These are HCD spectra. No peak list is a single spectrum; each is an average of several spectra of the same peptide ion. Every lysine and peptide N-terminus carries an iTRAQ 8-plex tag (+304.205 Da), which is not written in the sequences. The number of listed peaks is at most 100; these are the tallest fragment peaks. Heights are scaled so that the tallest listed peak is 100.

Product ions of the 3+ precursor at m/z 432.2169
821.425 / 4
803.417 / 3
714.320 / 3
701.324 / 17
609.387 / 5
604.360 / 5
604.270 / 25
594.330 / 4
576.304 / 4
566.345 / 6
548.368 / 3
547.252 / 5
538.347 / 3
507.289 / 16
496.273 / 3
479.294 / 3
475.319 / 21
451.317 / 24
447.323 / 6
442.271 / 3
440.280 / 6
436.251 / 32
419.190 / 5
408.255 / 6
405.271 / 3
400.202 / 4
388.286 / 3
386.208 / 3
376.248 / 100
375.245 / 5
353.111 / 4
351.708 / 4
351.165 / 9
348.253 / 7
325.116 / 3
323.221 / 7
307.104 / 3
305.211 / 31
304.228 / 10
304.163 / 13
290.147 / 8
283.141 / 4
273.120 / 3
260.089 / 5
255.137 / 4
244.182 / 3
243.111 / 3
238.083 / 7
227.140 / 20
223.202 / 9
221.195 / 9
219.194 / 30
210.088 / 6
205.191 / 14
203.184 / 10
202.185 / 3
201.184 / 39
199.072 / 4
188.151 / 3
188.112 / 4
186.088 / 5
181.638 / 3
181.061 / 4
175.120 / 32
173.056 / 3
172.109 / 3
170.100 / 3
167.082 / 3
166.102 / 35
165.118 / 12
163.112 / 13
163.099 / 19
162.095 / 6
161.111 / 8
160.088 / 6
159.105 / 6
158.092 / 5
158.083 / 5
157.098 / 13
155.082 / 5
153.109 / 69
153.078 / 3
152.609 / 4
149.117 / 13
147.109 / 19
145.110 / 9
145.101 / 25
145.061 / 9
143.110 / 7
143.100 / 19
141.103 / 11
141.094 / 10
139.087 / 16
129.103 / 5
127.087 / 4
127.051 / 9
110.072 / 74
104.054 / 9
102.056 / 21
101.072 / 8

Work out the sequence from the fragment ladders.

A precursor at m/z 432.2169 with charge 3+ means a neutral mass of 1293.629 Da.

y series, read from the C-terminus, starting from water plus a proton (19.018):
y1 175.120: +156.102 = R
y2 290.147: +115.027 = D
y3 419.190: +129.043 = E
y4 547.252: +128.062 = Q
y5 604.270: +57.018 = G
y6 701.324: +97.054 = P
How far from the last y ion to MH+? 593.31 = maybe C + W, after taking off the terminal +304.21; order not shown

From the N-terminus, the b series, with one proton (1.007) as its origin:
b1 436.251: +435.244 = M with the terminal +304.21
b2 507.289: +71.038 = A
b3 594.330: +87.041 = S

Match: MASPGQEDR, calculated mass 1293.629 Da.

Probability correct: 99%
Ions assigned:
imm(Q) 101.072
imm(E) 102.056
imm(M) 104.054
y1-NH3 158.092
y1 175.120
y2-NH3 273.120
y2 290.147
cleaved tag 305.211
y6²⁺ 351.165
a1 408.255
y3 419.190
b1 436.251
a2 479.294
b2 507.289
y4 547.252
b3 594.330
y5 604.270
y6 701.324